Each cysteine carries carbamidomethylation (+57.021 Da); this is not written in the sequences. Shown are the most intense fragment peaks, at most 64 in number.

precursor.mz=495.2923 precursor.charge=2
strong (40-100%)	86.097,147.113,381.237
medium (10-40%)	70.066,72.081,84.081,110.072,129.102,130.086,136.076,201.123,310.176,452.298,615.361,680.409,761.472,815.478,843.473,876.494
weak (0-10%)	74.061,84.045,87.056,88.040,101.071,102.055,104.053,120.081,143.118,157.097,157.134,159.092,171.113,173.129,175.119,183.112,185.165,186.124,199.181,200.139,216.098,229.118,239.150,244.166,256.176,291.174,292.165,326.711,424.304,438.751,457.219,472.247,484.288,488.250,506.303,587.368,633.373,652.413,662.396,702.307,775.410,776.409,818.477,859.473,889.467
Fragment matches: 147.11 (y1); 310.18 (y2); 506.30 (y4); 662.40 (y5); 761.47 (y6); 381.24 (y6++); 876.49 (y7); 438.75 (y7++); 229.12 (b2); 484.29 (b4); 291.17 (b5++); 680.41 (b6); 843.47 (b7); 129.10 (y1-H2O); 130.09 (y1-NH3); 292.17 (y2-H2O); 859.47 (y7-NH3); 201.12 (a2); 652.41 (a6); 815.48 (a7); 256.18 (internal VR); 452.30 (internal VRPV); 70.07 (immonium P); 72.08 (immonium V); 84.08 (immonium K-NH3); 86.10 (immonium L/I); 88.04 (immonium D); 136.08 (immonium Y)
Potential peptides: {"LDVRPVYK": "99%"}
PTMs: none
Molecular formula: C46H76N12O12
Calculated mass: 988.5706 Da
Intensity explained: 78%
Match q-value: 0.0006
Neutral mass: 988.570 Da

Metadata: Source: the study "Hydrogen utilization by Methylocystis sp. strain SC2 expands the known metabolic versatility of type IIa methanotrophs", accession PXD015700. Sample origin: Methylocystis hydrogenophila. The sample: strain: SC2; material: cells. The peptides result from digestion with trypsin. Data were collected on Q Exactive.